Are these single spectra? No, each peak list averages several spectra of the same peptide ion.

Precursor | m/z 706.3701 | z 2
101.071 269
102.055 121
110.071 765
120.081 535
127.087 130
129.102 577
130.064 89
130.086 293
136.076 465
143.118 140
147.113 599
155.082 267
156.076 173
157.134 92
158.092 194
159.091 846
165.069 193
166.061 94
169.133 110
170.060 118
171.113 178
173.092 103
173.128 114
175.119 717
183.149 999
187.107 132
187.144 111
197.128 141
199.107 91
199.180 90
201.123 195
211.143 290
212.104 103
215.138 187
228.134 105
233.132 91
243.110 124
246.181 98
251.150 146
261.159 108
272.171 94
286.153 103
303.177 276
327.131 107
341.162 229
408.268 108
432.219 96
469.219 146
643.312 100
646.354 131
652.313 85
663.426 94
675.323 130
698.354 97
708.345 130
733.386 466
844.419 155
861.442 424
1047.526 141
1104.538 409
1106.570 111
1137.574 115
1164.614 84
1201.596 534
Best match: PIPGWQSTLEQR, confident, 99%
Mods: none
Chemical formula: C63H98N18O19
Calculated mass: 1410.7256 Da
Explained intensity: 45%
From protein: Putative oxidoreductase YceM (yceM, P75931)
Position in protein: 253-264
Protein's organism: Escherichia coli
Residues the ladder does not order: P1-I2, T8-L9
Peaks accounted for: 183.15 is a(2); 159.09 is immonium W; 175.12 is y(1); 1201.60 is y(10); 733.39 is y(6); 861.44 is y(7); 1104.54 is y(9); 211.14 is b(2); 303.18 is y(2); 101.07 is immonium Q; 341.16 is internal PGW; 158.09 is y(1)-NH3; 844.42 is y(7)-NH3; 469.22 is internal PGWQ; 1047.53 is y(8); 646.35 is y(5); 102.06 is immonium E; 286.15 is y(2)-NH3; 432.22 is y(3)

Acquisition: The biological material was derived from Escherichia coli. Frag. method: HCD.